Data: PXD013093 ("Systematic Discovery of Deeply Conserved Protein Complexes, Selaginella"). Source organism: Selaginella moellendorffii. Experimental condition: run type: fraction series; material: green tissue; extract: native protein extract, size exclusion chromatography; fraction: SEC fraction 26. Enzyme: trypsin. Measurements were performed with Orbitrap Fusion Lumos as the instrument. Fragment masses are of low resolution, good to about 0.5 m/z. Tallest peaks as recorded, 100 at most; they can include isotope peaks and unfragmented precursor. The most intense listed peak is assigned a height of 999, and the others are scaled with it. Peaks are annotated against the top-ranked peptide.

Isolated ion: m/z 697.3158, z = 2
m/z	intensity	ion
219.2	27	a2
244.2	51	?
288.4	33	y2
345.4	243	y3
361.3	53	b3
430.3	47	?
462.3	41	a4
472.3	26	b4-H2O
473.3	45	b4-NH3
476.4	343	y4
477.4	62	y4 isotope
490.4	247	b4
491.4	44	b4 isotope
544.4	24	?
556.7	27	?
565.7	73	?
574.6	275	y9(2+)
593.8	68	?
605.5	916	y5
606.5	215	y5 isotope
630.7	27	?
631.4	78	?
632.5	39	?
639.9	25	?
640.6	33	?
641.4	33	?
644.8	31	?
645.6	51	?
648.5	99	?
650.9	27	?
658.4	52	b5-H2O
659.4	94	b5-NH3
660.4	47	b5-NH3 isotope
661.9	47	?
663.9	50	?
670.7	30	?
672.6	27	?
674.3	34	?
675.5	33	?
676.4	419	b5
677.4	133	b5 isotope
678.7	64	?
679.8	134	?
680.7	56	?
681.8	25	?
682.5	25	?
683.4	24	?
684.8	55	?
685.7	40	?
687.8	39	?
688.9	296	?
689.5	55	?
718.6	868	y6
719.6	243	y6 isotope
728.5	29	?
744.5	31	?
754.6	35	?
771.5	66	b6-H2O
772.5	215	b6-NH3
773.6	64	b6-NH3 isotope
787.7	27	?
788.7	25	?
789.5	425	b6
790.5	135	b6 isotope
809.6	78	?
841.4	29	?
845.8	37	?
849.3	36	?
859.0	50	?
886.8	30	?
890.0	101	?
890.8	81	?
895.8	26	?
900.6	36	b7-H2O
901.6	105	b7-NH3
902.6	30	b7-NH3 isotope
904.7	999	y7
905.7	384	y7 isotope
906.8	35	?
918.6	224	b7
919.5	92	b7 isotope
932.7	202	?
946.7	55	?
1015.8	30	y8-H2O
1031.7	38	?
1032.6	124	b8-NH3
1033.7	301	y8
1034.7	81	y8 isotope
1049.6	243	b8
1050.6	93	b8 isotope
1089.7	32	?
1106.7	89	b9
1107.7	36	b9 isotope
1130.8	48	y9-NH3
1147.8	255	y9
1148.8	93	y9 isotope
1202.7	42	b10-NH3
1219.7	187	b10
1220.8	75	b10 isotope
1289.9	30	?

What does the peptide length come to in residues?
Peptide length = 11 residues.

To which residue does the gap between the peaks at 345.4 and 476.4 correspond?
Gap: 131.0 | Match: methionine (M) | Residue mass: 131.0

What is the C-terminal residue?
R, arginine.

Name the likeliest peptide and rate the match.
1) DMNEWIEMGLR (prob. 0.99)

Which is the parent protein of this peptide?
Phosphoribulokinase/uridine kinase domain-containing protein (SELMODRAFT_97903, D8RPL1), residues 33 to 43; the same sequence is also encoded elsewhere (other genes: 1).

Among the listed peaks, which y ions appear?
y2, y3, y4, y5, y6, y7, y8 and y9.